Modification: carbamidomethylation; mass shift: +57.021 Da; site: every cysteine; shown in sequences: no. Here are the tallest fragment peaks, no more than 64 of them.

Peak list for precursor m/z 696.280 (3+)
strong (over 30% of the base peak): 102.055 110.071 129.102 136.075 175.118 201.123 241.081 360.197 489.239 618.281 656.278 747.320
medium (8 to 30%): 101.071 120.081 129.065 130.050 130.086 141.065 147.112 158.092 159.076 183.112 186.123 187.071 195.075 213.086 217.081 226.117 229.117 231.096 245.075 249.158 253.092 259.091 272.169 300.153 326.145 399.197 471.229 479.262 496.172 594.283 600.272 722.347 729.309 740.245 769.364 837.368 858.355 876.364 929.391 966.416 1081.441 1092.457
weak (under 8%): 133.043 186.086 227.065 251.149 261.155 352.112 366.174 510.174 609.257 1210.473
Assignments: 175.118 -> y1 +R | 360.197 -> y3 +GQ | 489.239 -> y4 +E | 618.281 -> y5 +E | 747.320 -> y6 +E | 876.364 -> y7 +E | 229.117 -> b2 +DL | 479.262 -> b4 +IH | 594.283 -> b5 +D | 722.347 -> b6 +Q | 837.368 -> b7 +D | 966.416 -> b8 +E | 1081.441 -> b9 +D | 1210.473 -> b10 +E | 158.092 -> y1-NH3 | 471.229 -> y4-H2O | 600.272 -> y5-H2O | 729.309 -> y6-H2O | 858.355 -> y7-H2O | 201.123 -> a2 | 366.174 -> int. IHD | 101.071 -> imm(Q) | 102.055 -> imm(E) | 110.071 -> imm(H)
Peptide: DLIHDQDEDEEEEEGQR picked at isotope +1, good
Modifications: none
Chemical formula: C82H124N24O40
Monoisotopic mass: 2084.8407 Da
Share of listed intensity explained: 47%
Protein's organism: Homo sapiens
Precursor neutral mass: 2085.818 Da (M+1 peak)
Residues whose order the peaks leave open: D1-L2, I3-H4, G15-Q16

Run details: Biological source: Homo sapiens. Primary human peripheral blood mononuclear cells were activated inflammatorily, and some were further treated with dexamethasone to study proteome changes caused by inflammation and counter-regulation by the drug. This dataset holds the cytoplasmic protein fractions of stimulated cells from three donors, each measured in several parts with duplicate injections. Proteolysis was carried out with trypsin. The fragments were produced by HCD.